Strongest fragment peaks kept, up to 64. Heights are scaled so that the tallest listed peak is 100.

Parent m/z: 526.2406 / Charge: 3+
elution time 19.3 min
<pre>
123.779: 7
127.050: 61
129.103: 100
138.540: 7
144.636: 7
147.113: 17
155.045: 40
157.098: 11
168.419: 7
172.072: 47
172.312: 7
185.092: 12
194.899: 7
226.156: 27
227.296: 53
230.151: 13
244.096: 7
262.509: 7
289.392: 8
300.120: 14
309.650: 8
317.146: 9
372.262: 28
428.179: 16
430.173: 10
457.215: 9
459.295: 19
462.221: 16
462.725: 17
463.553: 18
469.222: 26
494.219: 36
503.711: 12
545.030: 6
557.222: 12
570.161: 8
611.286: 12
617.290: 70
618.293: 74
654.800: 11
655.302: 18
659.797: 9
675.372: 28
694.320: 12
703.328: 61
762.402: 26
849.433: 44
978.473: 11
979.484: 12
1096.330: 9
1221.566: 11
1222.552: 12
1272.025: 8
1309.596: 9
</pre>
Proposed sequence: GNPSDQESSSESPKK
ID confidence: confident, 99%
Next best: none
Modified residues: none; Calculated mass: 1575.7013 Da; Share of listed intensity explained: 49%; Cleavages seen: 10 of 14; Protein match: Probable disease resistance protein At5g45510 (At5g45510, Q8VZC7); Protein positions: 443-457; Neutral mass: 1575.700 Da; Order taken from the database: G1-N2, D5-Q6, S10-E11, P13-K14
Marked peaks: 129.103 is y1-H2O+ | 147.113 is y1+ | 155.045 is b2-NH3+ | 172.072 is b2+ | 230.151 is y4++ | 300.120 is int(PSD) | 372.262 is y3+ | 428.179 is int(PSDQ) | 459.295 is y4+ | 469.222 is y13+++ | 557.222 is int(PSDQE) | 611.286 is y11++ | 654.800 is y12++ | 675.372 is y6+ | 694.320 is y13-H2O++ | 703.328 is y13++ | 762.402 is y7+ | 849.433 is y8+ | 978.473 is y9+ | 979.484 is y9+ isotope | 1221.566 is y11+

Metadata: The sample under study is from Arabidopsis thaliana. Sample details: strain: Col-0; material: seedlings, 7-day-old; extract: streptavidin pull-down of biotinylated proteins, on-bead trypsin digest. The protease used was trypsin. Instrument = Orbitrap Exploris 480; fragmentation = HCD.